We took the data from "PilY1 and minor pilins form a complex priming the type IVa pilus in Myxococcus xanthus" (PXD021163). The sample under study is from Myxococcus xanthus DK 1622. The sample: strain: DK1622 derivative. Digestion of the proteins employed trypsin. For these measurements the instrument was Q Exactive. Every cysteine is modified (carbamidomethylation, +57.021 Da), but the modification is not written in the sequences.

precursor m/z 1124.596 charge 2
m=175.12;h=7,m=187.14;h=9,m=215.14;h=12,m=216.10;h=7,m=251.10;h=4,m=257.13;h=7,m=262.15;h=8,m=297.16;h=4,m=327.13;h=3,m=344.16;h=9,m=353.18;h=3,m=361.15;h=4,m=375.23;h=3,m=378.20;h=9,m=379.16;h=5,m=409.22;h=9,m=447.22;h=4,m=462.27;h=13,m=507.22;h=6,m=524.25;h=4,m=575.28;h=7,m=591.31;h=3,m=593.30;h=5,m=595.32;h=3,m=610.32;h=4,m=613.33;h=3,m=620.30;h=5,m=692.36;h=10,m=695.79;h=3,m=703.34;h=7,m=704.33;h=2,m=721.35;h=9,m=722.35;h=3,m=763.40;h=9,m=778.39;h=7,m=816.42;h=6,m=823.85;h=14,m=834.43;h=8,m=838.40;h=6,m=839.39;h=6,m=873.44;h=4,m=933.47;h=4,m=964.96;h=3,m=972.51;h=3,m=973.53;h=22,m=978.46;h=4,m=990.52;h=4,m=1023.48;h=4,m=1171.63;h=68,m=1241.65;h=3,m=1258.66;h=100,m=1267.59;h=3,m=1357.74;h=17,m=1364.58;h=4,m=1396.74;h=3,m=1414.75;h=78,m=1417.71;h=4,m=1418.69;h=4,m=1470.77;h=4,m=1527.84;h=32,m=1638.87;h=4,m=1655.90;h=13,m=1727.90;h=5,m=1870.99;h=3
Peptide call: TLYSQQLGVSPTPLATESISR
Probability: 99%
Other contenders: none found
PTMs: none
Formula: C98H162N26O34
Explained intensity: 82%
Bonds covered: 16 of 20
Observed mass: 2247.177 Da
Order not fixed by the main ion series: T1-L2, S4-Q5, P11-T12, P13-L14
Peak assignments: y12 at 1258.66 | y14 at 1414.75 | y11 at 1171.63 | y15 at 1527.84 | y9 at 973.53 | y13 at 1357.74 | y16 at 1655.90 | y4 at 462.27 | b2 at 215.14 | y6 at 692.36 | b6 at 721.35 | y7 at 763.40 | SQQ internal at 344.16 | a2 at 187.14 | b3 at 378.20 | b7 at 834.43 | y2 at 262.15 | b5-H2O at 575.28 | y1 at 175.12 | QQ internal at 257.13 | b6-H2O at 703.34 | SQ internal at 216.10 | YSQQ internal at 507.22 | b7-H2O at 816.42 | YSQ internal at 379.16 | b5 at 593.30 | y16-NH3 at 1638.87 | YSQ-H2O internal at 361.15 | b8-H2O at 873.44 | b9 at 990.52 | b4-H2O at 447.22 | YS internal at 251.10 | y5 at 591.31 | b9-H2O at 972.51 | y18 at 1870.99 | y14-H2O at 1396.74 | y3 at 375.23 | b6-NH3 at 704.33